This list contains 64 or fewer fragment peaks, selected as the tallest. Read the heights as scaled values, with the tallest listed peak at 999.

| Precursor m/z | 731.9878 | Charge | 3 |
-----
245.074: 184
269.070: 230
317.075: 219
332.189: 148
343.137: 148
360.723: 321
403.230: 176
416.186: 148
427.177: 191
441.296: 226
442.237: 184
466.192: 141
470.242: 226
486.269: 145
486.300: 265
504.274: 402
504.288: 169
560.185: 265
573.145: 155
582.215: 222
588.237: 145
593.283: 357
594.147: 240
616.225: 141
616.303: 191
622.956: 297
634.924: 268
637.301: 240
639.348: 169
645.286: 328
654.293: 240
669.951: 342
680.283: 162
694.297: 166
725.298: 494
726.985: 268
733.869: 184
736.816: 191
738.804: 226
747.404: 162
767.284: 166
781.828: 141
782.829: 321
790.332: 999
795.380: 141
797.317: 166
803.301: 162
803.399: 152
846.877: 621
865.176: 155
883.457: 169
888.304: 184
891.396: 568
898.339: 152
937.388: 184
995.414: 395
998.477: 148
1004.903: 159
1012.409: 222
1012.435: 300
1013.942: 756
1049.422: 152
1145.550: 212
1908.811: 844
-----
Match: GLDESLNC(+57.02)C(+57.02)FDHLETQQK
Reliability: almost certain, 99%
Modifications: carbamidomethylation on C8 and carbamidomethylation on C9
Chemical formula: C90H140N26O34S2
Monoisotopic mass: 2192.9467 Da
Intensity explained: 28%
Measured neutral mass: 2192.942 Da
Annotated peaks: y12 2+ at 790.332 | y15 at 1908.811 | y13 2+ at 846.877 | y4 at 504.274 | y16 2+ at 1012.435 | y9 at 1145.550 | y5-NH3 at 616.303 | y7 2+ at 442.237 | y3 at 403.230 | y7 at 883.457 | b9 at 1049.422 | y8 at 998.477 | y4-H2O at 486.269 | y12-NH3 2+ at 781.828

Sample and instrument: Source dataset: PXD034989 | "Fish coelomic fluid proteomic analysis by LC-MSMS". Proteins were proteolysed with trypsin. Tandem mass spectra were obtained on timsTOF Pro.